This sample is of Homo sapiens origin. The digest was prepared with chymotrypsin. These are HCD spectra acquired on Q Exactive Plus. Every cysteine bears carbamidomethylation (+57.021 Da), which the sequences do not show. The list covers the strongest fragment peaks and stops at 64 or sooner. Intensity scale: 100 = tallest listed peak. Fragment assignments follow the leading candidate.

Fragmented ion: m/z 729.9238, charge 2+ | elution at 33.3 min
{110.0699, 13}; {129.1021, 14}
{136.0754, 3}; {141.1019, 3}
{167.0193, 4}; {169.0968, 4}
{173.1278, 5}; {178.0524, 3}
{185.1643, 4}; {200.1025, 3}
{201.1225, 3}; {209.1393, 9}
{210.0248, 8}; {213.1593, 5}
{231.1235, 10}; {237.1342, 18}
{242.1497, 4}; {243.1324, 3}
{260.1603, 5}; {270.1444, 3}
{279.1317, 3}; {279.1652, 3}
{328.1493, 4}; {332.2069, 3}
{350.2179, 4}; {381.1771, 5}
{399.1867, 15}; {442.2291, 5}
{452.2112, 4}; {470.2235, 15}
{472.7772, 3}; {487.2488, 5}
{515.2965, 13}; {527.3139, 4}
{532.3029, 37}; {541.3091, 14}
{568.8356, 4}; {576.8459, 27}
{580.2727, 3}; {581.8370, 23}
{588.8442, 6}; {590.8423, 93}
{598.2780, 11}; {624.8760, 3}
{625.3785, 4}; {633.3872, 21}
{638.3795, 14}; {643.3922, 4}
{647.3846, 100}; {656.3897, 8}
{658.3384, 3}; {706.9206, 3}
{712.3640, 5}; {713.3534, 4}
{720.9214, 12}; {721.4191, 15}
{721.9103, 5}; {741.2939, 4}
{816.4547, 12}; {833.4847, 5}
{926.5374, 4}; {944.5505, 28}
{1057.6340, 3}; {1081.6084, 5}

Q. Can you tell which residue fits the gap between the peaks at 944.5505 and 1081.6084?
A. The gap equals 137.0579 and corresponds to histidine (H), which has a residue mass of 137.0589.

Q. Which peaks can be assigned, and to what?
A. b11++ at 647.3846; b10++ at 590.8423; b9-H2O++ at 532.3029; b8+ at 944.5505; b10-H2O++ at 581.8370; HV internal at 237.1342; precursor-H2O++ iso1 at 721.4191; b9++ at 541.3091; b11-H2O++ at 638.3795; y4+ at 515.2965; imm. H at 110.0699; precursor-H2O++ at 720.9214; b7+ at 816.4547; HV-CO internal at 209.1393; VL internal at 213.1593; a2+ at 173.1278; b9+ at 1081.6084; b8-H2O+ at 926.5374; y5+ at 643.3922; VL-CO internal at 185.1643; HVL internal at 350.2179; b2+ at 201.1225; b8++ at 472.7772

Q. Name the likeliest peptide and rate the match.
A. SLTRETKKHVLF
Posterior probability: 0.99
Runners-up: none in contention

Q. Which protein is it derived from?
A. Thy-1 membrane glycoprotein (THY1, P04216), residues 53 to 64.

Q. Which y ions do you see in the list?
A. y4 and y5.